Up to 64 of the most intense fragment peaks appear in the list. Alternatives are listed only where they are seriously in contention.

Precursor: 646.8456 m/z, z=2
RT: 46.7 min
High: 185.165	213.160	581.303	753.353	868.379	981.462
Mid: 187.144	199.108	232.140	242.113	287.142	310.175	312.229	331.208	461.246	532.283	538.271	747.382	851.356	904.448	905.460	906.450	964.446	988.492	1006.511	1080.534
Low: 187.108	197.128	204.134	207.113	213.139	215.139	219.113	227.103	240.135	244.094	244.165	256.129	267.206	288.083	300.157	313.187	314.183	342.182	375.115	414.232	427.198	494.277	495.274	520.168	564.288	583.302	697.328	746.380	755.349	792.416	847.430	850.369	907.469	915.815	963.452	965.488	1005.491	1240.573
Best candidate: VLVLN(deam)GDSYVGR 0.99
Modifications: deamidation on N5 | Theoretical neutral mass: 1291.6772 Da | Mass error: -0.4 ppm | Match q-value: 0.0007 | Protein: Uncharacterized protein (LMXM_27_1950, E9AZ99) | Residues: 4-15 | Protein's organism: Leishmania mexicana | Precursor neutral mass: 1291.677 Da | Residues the ladder does not order: V1-L2, G6-D7, G11-R12
Matched peaks: 213.160 is b2 | 185.165 is a2 | 868.379 is y8 | 581.303 is y5 | 753.353 is y7 | 981.462 is y9 | 1080.534 is y10 | 312.229 is b3 | 851.356 is y8-NH3 | 964.446 is y9-NH3 | 232.140 is y2 | 331.208 is y3 | 963.452 is y9-H2O | 288.083 is int N(deam)GD | 850.369 is y8-H2O | 314.183 is y3-NH3 | 375.115 is int N(deam)GDS | 494.277 is y4

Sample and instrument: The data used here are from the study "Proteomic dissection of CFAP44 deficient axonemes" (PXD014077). organism=Leishmania mexicana MHOM/GT/2001/U1103. The sample: strain: MHOM/GT/2001/U1103 Cas9 T7; material: flagellar skeletons (axonemes) of promastigotes; genotype: parental (Cas9 T7); extract: detergent- and salt-insoluble flagellar skeleton fraction. Enzymatic digestion was performed using trypsin. Instrument = Q Exactive; fragmentation = HCD.